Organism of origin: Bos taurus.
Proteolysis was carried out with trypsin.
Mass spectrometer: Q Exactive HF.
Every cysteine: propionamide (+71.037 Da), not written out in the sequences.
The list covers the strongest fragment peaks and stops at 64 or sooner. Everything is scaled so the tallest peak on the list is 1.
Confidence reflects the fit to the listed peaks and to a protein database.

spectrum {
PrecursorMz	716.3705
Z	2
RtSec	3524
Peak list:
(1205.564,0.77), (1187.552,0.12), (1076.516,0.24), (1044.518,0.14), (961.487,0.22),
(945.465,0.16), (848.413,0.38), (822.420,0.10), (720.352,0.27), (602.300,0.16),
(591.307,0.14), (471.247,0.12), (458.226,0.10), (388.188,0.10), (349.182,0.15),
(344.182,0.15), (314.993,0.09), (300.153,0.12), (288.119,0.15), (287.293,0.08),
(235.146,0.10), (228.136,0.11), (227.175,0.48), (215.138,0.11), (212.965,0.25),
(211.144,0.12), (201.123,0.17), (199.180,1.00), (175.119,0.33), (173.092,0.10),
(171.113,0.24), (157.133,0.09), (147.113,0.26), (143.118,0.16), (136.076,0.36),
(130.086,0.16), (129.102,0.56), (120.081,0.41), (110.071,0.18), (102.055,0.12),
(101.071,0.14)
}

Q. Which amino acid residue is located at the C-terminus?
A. It is arginine (R).

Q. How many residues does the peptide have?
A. A total of 12 residues.

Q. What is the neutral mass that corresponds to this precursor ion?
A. The neutral mass is 1430.726 Da, from (m/z − 1.00728) × 2.

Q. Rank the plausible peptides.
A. LIEDLQEELSSR
Assignment confidence: firm, 99%

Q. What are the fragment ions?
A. 101.07 is imm(Q), 102.06 is imm(E), 175.12 is y1, 199.18 is a2, 201.12 is internal LS, 227.18 is b2, 349.18 is y3, 471.25 is b4, 591.31 is y5, 720.35 is y6, 848.41 is y7, 961.49 is y8, 1076.52 is y9, 1187.55 is y10-H2O, 1205.56 is y10

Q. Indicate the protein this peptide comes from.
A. Translation initiation factor IF-2, mitochondrial (MTIF2, P46198), residues 602 to 613.

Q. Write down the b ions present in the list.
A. b2 and b4.